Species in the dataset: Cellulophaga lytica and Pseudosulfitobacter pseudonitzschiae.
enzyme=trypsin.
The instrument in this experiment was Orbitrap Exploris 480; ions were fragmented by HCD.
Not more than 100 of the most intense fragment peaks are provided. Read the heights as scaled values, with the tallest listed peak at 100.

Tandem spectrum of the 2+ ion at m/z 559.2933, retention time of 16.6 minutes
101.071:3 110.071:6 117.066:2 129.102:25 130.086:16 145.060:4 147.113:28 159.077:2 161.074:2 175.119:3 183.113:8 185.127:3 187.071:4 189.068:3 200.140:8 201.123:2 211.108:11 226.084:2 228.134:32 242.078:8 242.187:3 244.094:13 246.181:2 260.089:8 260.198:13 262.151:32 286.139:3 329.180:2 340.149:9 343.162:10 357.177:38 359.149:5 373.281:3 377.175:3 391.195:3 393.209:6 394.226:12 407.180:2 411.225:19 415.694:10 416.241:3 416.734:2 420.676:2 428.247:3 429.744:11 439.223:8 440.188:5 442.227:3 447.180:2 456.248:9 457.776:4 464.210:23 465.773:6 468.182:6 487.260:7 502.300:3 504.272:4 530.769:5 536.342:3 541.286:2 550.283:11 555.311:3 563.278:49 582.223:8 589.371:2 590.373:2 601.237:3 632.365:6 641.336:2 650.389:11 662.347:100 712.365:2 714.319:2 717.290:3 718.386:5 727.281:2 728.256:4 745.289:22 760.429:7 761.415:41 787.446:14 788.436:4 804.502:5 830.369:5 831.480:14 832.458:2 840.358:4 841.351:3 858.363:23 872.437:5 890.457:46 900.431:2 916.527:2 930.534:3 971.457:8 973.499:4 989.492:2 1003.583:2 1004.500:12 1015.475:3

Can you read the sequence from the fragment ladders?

For the precursor at m/z 559.2933 in charge state 2+, the neutral mass is 1116.572 Da.

The y-ion series, read from the C-terminus, with a start of 19.018 (water plus a proton):
y1 175.119: +156.101 = R
y2 262.151: +87.032 = S
y3 377.175: +115.024 = D
y4 464.210: +87.035 = S
y5 563.278: +99.068 = V
y6 662.347: +99.069 = V
y7 761.415: +99.068 = V
y8 890.457: +129.042 = E
y9 1004.500: +114.043 = N
The whole peptide (MH+) lies 113.08 above the last y ion, matching L/I

The b series goes from the N-terminus, and its starting value is a proton (1.007):
b2 228.134: +227.127 = a gap that may be A + R, or L/I + N, or Q + V (this step gives no order)
b3 357.177: +129.043 = E
b4 456.248: +99.071 = V
b5 555.311: +99.063 = V

The peptide in the match is LNEVVVSDSR, at 1116.578 Da by calculation. Telling L from I takes more than these masses.

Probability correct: 0.90
Fragment assignments:
m/z 175.12: y1+
m/z 200.14: a2+
m/z 211.11: b2-NH3+
m/z 226.08: int. NE-H2O
m/z 228.13: b2+
m/z 244.09: int. NE
m/z 262.15: y2+
m/z 329.18: a3+
m/z 340.15: b3-NH3+
m/z 343.16: int. NEV
m/z 357.18: b3+
m/z 377.18: y3+
m/z 428.25: a4+
m/z 439.22: b4-NH3+
m/z 442.23: int. NEVV
m/z 447.18: y4-NH3+
m/z 456.25: b4+
m/z 464.21: y4+
m/z 555.31: b5+
m/z 563.28: y5+
m/z 662.35: y6+
m/z 761.42: y7+
m/z 890.46: y8+
m/z 1004.50: y9+